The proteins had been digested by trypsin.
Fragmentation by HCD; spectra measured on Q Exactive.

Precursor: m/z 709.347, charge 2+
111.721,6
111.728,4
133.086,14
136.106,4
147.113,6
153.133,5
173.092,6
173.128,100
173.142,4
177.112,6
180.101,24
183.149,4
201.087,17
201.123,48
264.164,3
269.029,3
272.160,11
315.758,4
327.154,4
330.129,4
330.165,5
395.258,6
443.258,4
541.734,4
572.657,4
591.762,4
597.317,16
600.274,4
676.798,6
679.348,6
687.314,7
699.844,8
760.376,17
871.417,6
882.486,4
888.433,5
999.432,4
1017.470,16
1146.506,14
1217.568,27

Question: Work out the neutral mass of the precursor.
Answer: The calculation (m/z − 1.00728) × 2 returns 1416.679 Da.

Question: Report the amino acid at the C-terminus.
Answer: That is lysine (K).

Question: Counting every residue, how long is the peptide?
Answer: Peptide length = 12 residues.

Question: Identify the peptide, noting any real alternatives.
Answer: SIAEEQYSDLEK[+6.0201]
Probability correct: 0.99
Close rivals: none

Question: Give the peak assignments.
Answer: y_1 at 153.13, y_3 at 395.26, y_5 at 597.32, y_6 at 760.38, y_7 at 888.43, y_8 at 1017.47, y_9 at 1146.51, y_10 at 1217.57, b_2 at 201.12, b_3 at 272.16, y_1-NH3 at 136.11, y_2-H2O at 264.16, y_7-NH3 at 871.42, y_10-H2O²⁺ at 600.27, a_2 at 173.13, int AE-CO at 173.09, int AE at 201.09, int AEE at 330.13

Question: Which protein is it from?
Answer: Rho-associated protein kinase 2 (Rock2, P70336), residues 930 to 941.